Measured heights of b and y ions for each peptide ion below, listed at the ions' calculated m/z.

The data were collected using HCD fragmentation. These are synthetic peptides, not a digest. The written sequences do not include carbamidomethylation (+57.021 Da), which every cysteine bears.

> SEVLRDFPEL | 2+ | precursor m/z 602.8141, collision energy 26
132.102(142) <y1>
217.082(329) <b2>
261.145(14) <y2>
316.150(109) <b3>
350.685(4) <b6 2+>
358.197(501) <y3>
424.219(69) <b7 2+>
429.234(34) <b4>
472.745(164) <b8 2+>
494.777(29) <y8 2+>
505.266(21) <y4>
537.267(122) <b9 2+>
585.336(52) <b5>
700.362(86) <b6>
776.394(92) <y6>
847.431(999) <b7>
889.478(214) <y7>
944.484(8) <b8>
988.546(278) <y8>
1073.526(382) <b9>

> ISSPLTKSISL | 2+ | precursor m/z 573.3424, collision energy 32
132.102(324) <y1>
201.123(418) <b2>
219.134(731) <y2>
288.155(55) <b3>
364.221(29) <b7 2+>
385.208(40) <b4>
407.737(49) <b8 2+>
419.250(25) <y4>
429.768(999) <y8 2+>
464.279(523) <b9 2+>
473.284(220) <y9 2+>
507.795(70) <b10 2+>
547.345(224) <y5>
648.393(670) <y6>
727.435(358) <b7>
761.477(316) <y7>
814.467(341) <b8>
858.529(772) <y8>
927.551(105) <b9>
945.562(294) <y9>
1014.583(108) <b10>
1032.594(331) <y10>

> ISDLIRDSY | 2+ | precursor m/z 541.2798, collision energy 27
182.081(88) <y1>
201.123(298) <b2>
269.113(23) <y2>
316.150(227) <b3>
383.708(9) <y6 2+>
384.140(4) <y3>
407.227(7) <b7 2+>
429.234(68) <b4>
441.222(2) <y7 2+>
450.743(12) <b8 2+>
484.738(10) <y8 2+>
540.241(215) <y4>
542.318(9) <b5>
653.325(357) <y5>
698.420(27) <b6>
766.409(249) <y6>
813.446(29) <b7>
881.436(769) <y7>
900.479(68) <b8>
968.468(999) <y8>

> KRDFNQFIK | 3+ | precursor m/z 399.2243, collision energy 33
143.105(8) <b2 2+>
147.113(999) <y1>
200.619(76) <b3 2+>
204.136(13) <y3 2+>
260.197(422) <y2>
274.153(66) <b4 2+>
285.203(54) <b2>
331.174(220) <b5 2+>
395.204(156) <b6 2+>
398.721(5) <y6 2+>
400.230(254) <b3>
407.265(234) <y3>
468.738(64) <b7 2+>
534.285(37) <y8 2+>
535.324(76) <y4>
547.299(325) <b4>
649.367(45) <y5>
661.342(165) <b5>
789.400(134) <b6>
796.435(11) <y6>
911.462(4) <y7>
936.469(64) <b7>

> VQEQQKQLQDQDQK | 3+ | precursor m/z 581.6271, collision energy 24
147.113(17) <y1>
228.134(292) <b2>
275.171(97) <y2>
357.177(51) <b3>
371.198(2) <b6 2+>
381.175(18) <y6 2+>
390.198(15) <y3>
435.227(56) <b7 2+>
437.717(17) <y7 2+>
485.235(17) <b4>
491.769(39) <b8 2+>
501.746(13) <y8 2+>
518.257(38) <y4>
555.799(30) <b9 2+>
565.794(48) <y9 2+>
613.294(50) <b5>
613.312(50) <b10 2+>
629.823(67) <y10 2+>
633.284(115) <y5>
677.341(9) <b11 2+>
693.852(116) <y11 2+>
734.855(65) <b12 2+>
741.389(32) <b6>
758.374(999) <y12 2+>
761.342(124) <y6>
798.884(3) <b13 2+>
822.403(144) <y13 2+>
869.448(40) <b7>
874.427(55) <y7>
982.532(18) <b8>
1002.485(13) <y8>
1110.590(3) <b9>
1130.580(3) <y9>

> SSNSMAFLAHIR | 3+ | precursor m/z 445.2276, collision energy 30
175.071(350) <b2>
175.119(168) <y1>
213.135(79) <y3 2+>
248.653(69) <y4 2+>
288.203(166) <y2>
289.114(73) <b3>
305.195(142) <y5 2+>
376.146(34) <b4>
378.729(224) <y6 2+>
414.248(339) <y7 2+>
425.262(450) <y3>
479.768(153) <y8 2+>
496.299(999) <y4>
523.284(162) <y9 2+>
580.306(74) <y10 2+>
609.383(831) <y5>
756.452(878) <y6>
827.489(979) <y7>
958.529(191) <y8>
1045.561(58) <y9>

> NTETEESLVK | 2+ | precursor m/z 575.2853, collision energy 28
147.113(181) <y1>
216.098(583) <b2>
246.181(96) <y2>
345.140(76) <b3>
352.695(3) <y6 2+>
359.265(45) <y3>
403.219(26) <y7 2+>
446.188(31) <b4>
446.297(149) <y4>
467.740(3) <y8 2+>
518.264(82) <y9 2+>
575.340(205) <y5>
704.383(282) <y6>
805.430(999) <y7>
934.473(916) <y8>
1003.458(7) <b9>
1035.520(61) <y9>

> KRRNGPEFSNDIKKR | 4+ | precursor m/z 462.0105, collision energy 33
175.119(130) <y1>
216.158(60) <y3 2+>
221.156(14) <b3 2+>
272.700(570) <y4 2+>
278.177(11) <b4 2+>
303.214(184) <y2>
306.688(10) <b5 2+>
330.214(28) <y5 2+>
419.736(90) <b7 2+>
431.309(404) <y3>
434.550(34) <b11 3+>
493.270(42) <b8 2+>
504.285(12) <y8 2+>
520.946(7) <y13 3+>
536.786(38) <b9 2+>
544.393(42) <y4>
557.641(11) <b14 3+>
572.980(14) <y14 3+>
593.807(123) <b10 2+>
617.333(11) <y10 2+>
645.844(26) <y11 2+>
651.321(999) <b11 2+>
659.420(28) <y5>
707.863(34) <b12 2+>
771.910(24) <b13 2+>
773.463(7) <y6>

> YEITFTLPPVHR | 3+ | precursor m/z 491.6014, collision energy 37
175.119(223) <y1>
254.653(180) <y4 2+>
293.113(360) <b2>
303.180(371) <y5 2+>
312.178(90) <y2>
406.197(65) <b3>
411.246(81) <y3>
507.245(51) <b4>
508.299(757) <y4>
605.352(999) <y5>
654.313(10) <b5>
718.436(74) <y6>
755.361(6) <b6>
819.484(81) <y7>
966.552(36) <y8>
1067.600(19) <y9>